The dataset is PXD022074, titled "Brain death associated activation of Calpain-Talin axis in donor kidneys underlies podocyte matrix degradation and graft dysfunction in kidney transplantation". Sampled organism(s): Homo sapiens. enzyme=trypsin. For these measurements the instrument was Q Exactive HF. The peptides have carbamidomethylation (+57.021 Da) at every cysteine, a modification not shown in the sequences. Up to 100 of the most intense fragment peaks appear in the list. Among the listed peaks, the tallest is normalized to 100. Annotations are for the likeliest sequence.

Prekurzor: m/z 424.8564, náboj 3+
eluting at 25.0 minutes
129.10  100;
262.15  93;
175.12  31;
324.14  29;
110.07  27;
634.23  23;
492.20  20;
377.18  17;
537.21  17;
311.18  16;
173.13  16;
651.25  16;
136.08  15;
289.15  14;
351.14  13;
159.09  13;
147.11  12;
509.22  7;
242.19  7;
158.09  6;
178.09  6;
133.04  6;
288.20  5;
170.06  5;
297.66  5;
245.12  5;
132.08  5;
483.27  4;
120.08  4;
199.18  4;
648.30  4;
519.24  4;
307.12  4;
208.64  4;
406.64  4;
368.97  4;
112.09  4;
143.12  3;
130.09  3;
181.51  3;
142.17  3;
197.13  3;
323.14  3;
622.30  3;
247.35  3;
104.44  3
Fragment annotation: [(175.12, "y1"), (262.15, "y2"), (377.18, "y3"), (537.21, "y4"), (651.25, "y5"), (324.14, "b2"), (509.22, "b4"), (622.30, "b5"), (158.09, "y1-NH3"), (245.12, "y2-NH3"), (634.23, "y5-NH3"), (492.20, "b4-NH3"), (323.14, "internal HQG"), (110.07, "imm H"), (112.09, "imm R-NH3"), (133.04, "imm C(cam)"), (159.09, "imm W")]
Plausible peptides:
1. WHQGLNCDSR | secure
Calculated mass: 1271.5466 Da
Precursor mass error: +0.6 ppm
Cleavages seen: 7 of 9
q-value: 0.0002
Species: Homo sapiens
Observed mass: 1271.547 Da
Residues whose order the peaks leave open: W1-H2, Q3-G4